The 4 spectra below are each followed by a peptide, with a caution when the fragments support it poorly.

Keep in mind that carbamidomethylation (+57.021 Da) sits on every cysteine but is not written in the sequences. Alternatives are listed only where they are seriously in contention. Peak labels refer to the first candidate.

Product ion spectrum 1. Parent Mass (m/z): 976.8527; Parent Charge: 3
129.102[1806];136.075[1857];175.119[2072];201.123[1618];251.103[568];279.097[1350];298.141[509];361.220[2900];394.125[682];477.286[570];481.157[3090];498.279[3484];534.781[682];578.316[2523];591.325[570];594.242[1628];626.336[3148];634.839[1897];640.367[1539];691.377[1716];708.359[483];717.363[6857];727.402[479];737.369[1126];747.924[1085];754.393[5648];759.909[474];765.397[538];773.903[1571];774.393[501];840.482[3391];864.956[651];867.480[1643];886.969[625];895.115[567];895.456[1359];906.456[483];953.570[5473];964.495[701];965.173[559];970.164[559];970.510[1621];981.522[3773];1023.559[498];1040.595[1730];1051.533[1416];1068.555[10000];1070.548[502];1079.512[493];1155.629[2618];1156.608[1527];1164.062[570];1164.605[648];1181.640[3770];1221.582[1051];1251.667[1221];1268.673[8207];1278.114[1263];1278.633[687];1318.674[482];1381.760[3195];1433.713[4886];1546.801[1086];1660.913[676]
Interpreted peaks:
175.119	y1 +R
361.220	y3 +SV
498.279	y4 +H
626.336	y5 +Q
754.393	y6 +Q
867.480	y7 +I
981.522	y8 +N
1068.555	y9 +S
534.781	y9^2
1181.640	y10 +L
591.325	y10^2
1268.673	y11 +S
634.839	y11^2
1381.760	y12 +L
691.377	y12^2
747.924	y13^2 +I
886.969	y15^2 +YD
1156.608	b10
774.393	b13^2 +YDI
737.369	y6-NH3
964.495	y8-NH3
1051.533	y9-NH3
1164.605	y10-NH3
765.397	b13-H2O^2
201.123	internal SL
251.103	internal DY-CO
279.097	internal DY
394.125	internal DYD
481.157	internal SDYD
136.075	imm. Y
ID: (+42.01)-LEKLDSLLSDYDILSLSNIQQHSVR 0.99
PTMs: acetylation on the N-terminus; Monoisotopic mass: 2927.5240 Da; Mass error: +4.2 ppm; Cleavages seen: 13 of 24; Observed mass: 2927.536 Da

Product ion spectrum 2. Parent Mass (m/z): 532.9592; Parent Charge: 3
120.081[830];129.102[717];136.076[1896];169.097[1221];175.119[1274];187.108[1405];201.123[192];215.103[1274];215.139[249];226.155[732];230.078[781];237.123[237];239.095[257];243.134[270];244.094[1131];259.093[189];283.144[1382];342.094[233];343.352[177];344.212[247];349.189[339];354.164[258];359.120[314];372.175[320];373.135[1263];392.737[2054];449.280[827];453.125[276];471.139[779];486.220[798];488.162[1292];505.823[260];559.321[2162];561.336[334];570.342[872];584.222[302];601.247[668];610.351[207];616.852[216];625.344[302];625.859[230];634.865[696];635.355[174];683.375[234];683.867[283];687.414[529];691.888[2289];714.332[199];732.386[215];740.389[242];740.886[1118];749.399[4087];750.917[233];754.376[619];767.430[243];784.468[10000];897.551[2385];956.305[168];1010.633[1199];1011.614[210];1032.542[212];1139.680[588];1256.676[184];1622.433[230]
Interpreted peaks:
175.119	y1 +R
559.321	y5
687.414	y6 +K
344.212	y6^2
784.468	y7 +P
392.737	y7^2
897.551	y8 +L
449.280	y8^2
1010.633	y9 +L
505.823	y9^2
1139.680	y10 +E
570.342	y10^2
634.865	y11^2 +E
691.888	y12^2 +N
749.399	y13^2 +D
215.103	b2 +VD
561.336	y10-H2O^2
625.859	y11-H2O^2
683.375	y12-NH3^2
740.389	y13-H2O^2
740.886	y13-NH3^2
187.108	a2
215.139	internal EL-CO
226.155	internal PK
230.078	internal DN
243.134	internal EL
244.094	internal NE
259.093	internal EE
354.164	internal EEL-H2O
359.120	internal DNE
372.175	internal EEL
373.135	internal NEE
486.220	internal NEEL
488.162	internal DNEE
ID: VDNEELLPKGLVDR 0.99
PTMs: none; Monoisotopic mass: 1595.8519 Da; Mass error: +2.4 ppm; Cleavages seen: 10 of 13; Observed mass: 1595.856 Da

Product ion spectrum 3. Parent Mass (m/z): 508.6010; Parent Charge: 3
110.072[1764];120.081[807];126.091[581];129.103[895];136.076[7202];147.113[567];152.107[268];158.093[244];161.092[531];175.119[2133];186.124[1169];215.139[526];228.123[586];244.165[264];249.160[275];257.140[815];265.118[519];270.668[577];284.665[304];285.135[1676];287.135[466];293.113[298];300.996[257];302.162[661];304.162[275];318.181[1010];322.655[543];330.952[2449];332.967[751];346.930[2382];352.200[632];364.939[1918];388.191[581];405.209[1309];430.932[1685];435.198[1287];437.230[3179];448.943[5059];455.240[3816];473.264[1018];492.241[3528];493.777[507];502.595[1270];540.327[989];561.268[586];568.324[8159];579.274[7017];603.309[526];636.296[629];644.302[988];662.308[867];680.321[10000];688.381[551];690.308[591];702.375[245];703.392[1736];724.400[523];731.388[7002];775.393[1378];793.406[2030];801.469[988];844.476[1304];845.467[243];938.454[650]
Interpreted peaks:
175.119	y1 +R
304.162	y2 +E
405.209	y3 +T
492.241	y4 +S
579.274	y5 +S
680.321	y6 +T
793.406	y7 +L
455.240	b3 +(+42.01)-HFK
228.123	b3^2
568.324	b4 +L
284.665	b4^2
731.388	b5 +Y
844.476	b6 +L
473.264	b7^2 +T
158.093	y1-NH3
287.135	y2-NH3
561.268	y5-H2O
662.308	y6-H2O
775.393	y7-H2O
938.454	y8-H2O
437.230	b3-H2O
540.327	a4
703.392	a5
502.595	precursor-H2O^3
215.139	internal LT
110.072	imm. H
120.081	imm. F
136.076	imm. Y
ID: (+42.01)-HFKLYLTSSTER 0.55; else HFK(+42.01)LYLTSSTER 0.40
Too few site-determining ions to place the modification firmly.
Observed mass: 1522.781 Da

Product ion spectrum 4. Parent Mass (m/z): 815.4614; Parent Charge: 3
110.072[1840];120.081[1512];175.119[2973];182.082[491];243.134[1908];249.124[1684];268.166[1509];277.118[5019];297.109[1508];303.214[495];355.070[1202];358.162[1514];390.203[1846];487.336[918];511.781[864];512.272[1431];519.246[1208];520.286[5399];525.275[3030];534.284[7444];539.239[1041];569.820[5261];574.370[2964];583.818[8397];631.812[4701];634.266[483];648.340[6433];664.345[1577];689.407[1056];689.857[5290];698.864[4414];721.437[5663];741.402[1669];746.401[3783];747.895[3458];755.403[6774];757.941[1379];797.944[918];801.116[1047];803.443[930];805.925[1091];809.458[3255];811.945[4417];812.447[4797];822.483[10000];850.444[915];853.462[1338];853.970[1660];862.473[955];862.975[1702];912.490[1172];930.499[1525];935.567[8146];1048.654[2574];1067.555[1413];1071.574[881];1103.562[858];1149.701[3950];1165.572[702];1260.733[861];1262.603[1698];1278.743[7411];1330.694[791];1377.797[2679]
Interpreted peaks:
175.119	y1 +R
303.214	y2 +K
487.336	y4 +AL
574.370	y5 +S
721.437	y6 +F
822.483	y7 +T
935.567	y8 +L
1048.654	y9 +L
1149.701	y10 +T
1278.743	y11 +E
689.407	y12^2 +V
757.941	y13^2 +H
930.499	b8
1067.555	b9 +H
534.284	b9^2
583.818	b10^2 +V
648.340	b11^2 +E
698.864	b12^2 +T
755.403	b13^2 +L
811.945	b14^2 +L
862.473	b15^2 +T
1071.574	b19^2
1260.733	y11-H2O
912.490	b8-H2O
525.275	b9-H2O^2
689.857	b12-H2O^2
746.401	b13-H2O^2
853.462	b15-H2O^2
809.458	precursor-H2O^3
249.124	internal TF
110.072	imm. H
120.081	imm. F
812.447	b14^2 isotope
853.970	b15-H2O^2 isotope
862.975	b15^2 isotope
ID: KRDLQTSTHVETLLTFSALKR 0.99
PTMs: none; Monoisotopic mass: 2443.3547 Da; Mass error: +3.1 ppm; Cleavages seen: 12 of 20; Observed mass: 2443.362 Da

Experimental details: Sampled organism(s): Homo sapiens. The protease here was trypsin. Fragmentation technique: HCD.